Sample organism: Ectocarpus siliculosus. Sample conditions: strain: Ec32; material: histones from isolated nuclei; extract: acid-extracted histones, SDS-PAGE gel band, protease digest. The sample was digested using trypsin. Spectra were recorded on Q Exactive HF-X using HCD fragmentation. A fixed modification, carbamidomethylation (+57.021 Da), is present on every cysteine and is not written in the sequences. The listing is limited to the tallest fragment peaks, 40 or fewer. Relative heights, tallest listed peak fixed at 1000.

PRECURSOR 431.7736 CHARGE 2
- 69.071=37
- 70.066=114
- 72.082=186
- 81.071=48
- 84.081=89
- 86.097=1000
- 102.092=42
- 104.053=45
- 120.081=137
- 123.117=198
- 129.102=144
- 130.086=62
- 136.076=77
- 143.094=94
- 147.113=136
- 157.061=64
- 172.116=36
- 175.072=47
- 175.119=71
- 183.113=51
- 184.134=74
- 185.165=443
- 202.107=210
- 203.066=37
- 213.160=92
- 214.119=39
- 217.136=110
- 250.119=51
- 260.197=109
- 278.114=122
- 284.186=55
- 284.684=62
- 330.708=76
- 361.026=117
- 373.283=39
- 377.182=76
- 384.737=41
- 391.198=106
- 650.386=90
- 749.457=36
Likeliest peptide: IVNYILK
Confidence: 99%
Not ruled out: none found
Calculated monoisotopic mass: 861.5324 Da
Mass error: +0.3 ppm
Share of listed intensity explained: 62%
Cleavages seen: 5 of 6
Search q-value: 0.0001
Order not shown by the fragments: N3-Y4
Peak labels:
72.082  V immonium
84.081  K-NH3 immonium
86.097  L/I immonium
129.102  y1-H2O
130.086  y1-NH3
136.076  Y immonium
147.113  y1
185.165  a2
213.160  b2
214.119  internal-VN
250.119  internal-NY-CO
260.197  y2
278.114  internal-NY
373.283  y3
377.182  internal-VNY
391.198  internal-NYI
650.386  y5
749.457  y6